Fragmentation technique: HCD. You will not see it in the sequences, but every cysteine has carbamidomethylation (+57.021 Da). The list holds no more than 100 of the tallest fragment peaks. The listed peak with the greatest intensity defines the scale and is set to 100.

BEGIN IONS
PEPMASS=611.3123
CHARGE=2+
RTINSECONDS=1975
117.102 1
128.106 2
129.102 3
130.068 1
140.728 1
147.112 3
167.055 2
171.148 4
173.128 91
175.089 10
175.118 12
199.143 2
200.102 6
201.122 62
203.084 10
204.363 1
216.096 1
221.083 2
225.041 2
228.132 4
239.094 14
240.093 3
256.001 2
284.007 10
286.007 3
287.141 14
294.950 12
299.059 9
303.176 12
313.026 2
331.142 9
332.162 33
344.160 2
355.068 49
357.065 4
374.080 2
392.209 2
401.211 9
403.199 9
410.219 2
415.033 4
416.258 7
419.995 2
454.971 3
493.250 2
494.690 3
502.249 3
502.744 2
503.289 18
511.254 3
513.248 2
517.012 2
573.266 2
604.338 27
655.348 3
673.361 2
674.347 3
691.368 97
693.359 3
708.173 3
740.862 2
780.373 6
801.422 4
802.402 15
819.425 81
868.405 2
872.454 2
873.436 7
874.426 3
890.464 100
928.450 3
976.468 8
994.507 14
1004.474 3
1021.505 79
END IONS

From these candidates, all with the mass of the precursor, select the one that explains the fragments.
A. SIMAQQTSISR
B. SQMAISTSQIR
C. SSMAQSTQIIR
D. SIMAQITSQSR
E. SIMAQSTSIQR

Option E.

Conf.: very high
Marked peaks: 890.46 is y8, 691.37 is y6, 173.13 is a2, 819.43 is y7, 1021.51 is y9, 201.12 is b2, 332.16 is b3, 604.34 is y5, 503.29 is y4, 802.40 is y7-17, 175.12 is y1, 303.18 is y2, 175.09 is internal-MA-28, 203.08 is internal-MA, 401.21 is y7-18^2, 331.14 is internal-MAQ, 403.20 is b4, 416.26 is y3, 873.44 is y8-17, 200.10 is internal-AQ, 801.42 is y7-18, 674.35 is y6-17, 1004.47 is y9-17, 511.25 is y9^2, 502.25 is y9-18^2, 872.45 is y8-18, 502.74 is y9-17^2, 673.36 is y6-18, 513.25 is b5-18, 410.22 is y7^2, 216.10 is internal-QS